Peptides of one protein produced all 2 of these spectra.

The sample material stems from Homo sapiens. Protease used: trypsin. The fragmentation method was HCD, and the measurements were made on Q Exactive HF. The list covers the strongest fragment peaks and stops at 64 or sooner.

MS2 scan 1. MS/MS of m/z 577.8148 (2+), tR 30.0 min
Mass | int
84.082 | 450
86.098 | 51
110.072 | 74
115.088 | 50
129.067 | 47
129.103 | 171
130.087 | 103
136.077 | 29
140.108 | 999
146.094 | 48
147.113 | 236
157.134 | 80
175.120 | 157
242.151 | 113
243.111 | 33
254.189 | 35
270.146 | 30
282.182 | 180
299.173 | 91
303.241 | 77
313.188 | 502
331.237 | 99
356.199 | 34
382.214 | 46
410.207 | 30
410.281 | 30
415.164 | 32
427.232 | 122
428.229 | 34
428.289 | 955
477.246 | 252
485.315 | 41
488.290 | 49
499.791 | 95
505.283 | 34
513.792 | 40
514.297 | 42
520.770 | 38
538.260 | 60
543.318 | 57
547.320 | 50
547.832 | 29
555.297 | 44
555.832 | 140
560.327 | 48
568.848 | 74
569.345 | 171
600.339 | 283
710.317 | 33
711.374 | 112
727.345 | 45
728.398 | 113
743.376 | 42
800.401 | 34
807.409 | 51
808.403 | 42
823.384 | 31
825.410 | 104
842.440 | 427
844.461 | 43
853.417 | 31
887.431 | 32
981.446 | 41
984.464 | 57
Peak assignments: 147.113 = y1 +K, 331.237 = y2 +K[Propionyl], 428.289 = y3 +P, 543.318 = y4 +D, 600.339 = y5 +G, 728.398 = y6 +Q, 842.440 = y7 +N, 513.792 = y8++ +K[Propionyl], 129.067 = b2 +AG, 313.188 = b3 +K[Propionyl], 427.232 = b4 +N, 555.297 = b5 +Q, 727.345 = b7 +GD, 129.103 = y1-H2O, 130.087 = y1-NH3, 410.281 = y3-H2O, 711.374 = y6-NH3, 825.410 = y7-NH3, 410.207 = b4-NH3, 538.260 = b5-NH3, 710.317 = b7-NH3, 242.151 = GK[Propionyl] internal, 243.111 = NQ internal, 254.189 = PK[Propionyl]-CO internal, 282.182 = PK[Propionyl] internal, 299.173 = K[Propionyl]N internal, 84.082 = imm. K-NH3, 514.297 = y8++ M+1
Proposed sequence: AGK[Propionyl]NQGDPK[Propionyl]K
How sure: very likely, 90%

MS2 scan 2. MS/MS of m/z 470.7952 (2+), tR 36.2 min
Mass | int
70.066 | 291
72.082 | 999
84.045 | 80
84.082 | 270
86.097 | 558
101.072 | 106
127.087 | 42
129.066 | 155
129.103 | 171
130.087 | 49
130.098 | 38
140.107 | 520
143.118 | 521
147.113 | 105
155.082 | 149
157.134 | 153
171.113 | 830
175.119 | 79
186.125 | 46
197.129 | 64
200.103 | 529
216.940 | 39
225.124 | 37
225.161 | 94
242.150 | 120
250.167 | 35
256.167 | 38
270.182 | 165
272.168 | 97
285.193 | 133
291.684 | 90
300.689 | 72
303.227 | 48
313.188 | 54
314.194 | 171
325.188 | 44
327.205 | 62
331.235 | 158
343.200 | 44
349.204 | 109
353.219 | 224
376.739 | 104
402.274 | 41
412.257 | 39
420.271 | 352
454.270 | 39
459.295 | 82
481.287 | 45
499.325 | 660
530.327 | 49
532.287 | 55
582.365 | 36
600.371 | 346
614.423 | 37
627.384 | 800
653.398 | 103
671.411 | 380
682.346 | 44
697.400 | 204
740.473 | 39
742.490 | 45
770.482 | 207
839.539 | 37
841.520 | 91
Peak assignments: 147.113 = y1 +K, 331.235 = y2 +K[Propionyl], 402.274 = y3 +A, 499.325 = y4 +P, 250.167 = y4++, 600.371 = y5 +T, 300.689 = y5++, 671.411 = y6 +A, 770.482 = y7 +V, 841.520 = y8 +A, 171.113 = b2 +VA, 270.182 = b3 +V, 129.103 = y1-H2O, 130.087 = y1-NH3, 582.365 = y5-H2O, 291.684 = y5-H2O++, 653.398 = y6-H2O, 327.205 = y6-H2O++, 376.739 = y7-H2O++, 412.257 = y8-H2O++, 143.118 = a2, 242.150 = AVA internal, 256.167 = AK[Propionyl] internal, 343.200 = AVAT internal, 353.219 = PAK[Propionyl] internal, 454.270 = TPAK[Propionyl] internal, 70.066 = imm. P, 72.082 = imm. V, 84.082 = imm. K-NH3
Proposed sequence: VAVATPAK[Propionyl]K
How sure: very likely, 90%

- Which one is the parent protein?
  Nucleolin (NCL, P19338).

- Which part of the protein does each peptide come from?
  AGKNQGDPKK (7-16), VAVATPAKK (72-80).

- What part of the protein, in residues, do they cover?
  19 out of 710 residues (3%).